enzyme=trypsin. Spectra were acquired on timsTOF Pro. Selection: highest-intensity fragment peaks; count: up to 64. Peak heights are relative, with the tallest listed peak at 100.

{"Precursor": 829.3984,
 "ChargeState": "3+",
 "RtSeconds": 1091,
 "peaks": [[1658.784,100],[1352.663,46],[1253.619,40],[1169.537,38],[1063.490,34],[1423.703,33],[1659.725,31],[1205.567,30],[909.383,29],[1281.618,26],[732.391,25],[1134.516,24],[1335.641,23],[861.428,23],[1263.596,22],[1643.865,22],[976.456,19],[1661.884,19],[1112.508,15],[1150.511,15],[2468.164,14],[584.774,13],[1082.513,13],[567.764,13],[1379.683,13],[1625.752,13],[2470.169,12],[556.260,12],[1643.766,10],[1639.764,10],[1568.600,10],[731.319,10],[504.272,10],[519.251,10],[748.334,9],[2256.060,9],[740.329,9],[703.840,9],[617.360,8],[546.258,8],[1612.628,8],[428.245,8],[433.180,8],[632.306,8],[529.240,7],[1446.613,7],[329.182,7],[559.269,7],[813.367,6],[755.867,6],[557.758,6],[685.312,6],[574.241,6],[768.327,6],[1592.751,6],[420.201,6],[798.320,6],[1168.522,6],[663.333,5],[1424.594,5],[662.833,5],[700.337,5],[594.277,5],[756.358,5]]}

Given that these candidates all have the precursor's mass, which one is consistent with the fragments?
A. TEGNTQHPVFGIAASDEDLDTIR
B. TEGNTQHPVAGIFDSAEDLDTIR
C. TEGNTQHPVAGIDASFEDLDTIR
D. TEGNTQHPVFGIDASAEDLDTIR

TEGNTQHPVFGIAASDEDLDTIR, choice A. b and y ion matches: 20 for A, 13 for B, 10 for C and 13 for D.

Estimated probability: 99%
Interpreted peaks: 504.272 is y4; 556.260 is b10^2; 567.764 is y10^2; 584.774 is b11^2; 594.277 is y11-H2O^2; 617.360 is y5; 632.306 is b12-H2O^2; 703.840 is b14-NH3^2; 732.391 is y6; 740.329 is a7; 755.867 is b15^2; 768.327 is b7; 813.367 is b16^2; 861.428 is y7; 976.456 is y8; 1063.490 is y9; 1134.516 is y10; 1150.511 is b11-H2O; 1168.522 is b11; 1205.567 is y11; 1253.619 is a12; 1263.596 is b12-H2O; 1281.618 is b12; 1335.641 is b13-NH3; 1352.663 is b13; 1423.703 is b14; 1625.752 is b16; 2256.060 is y21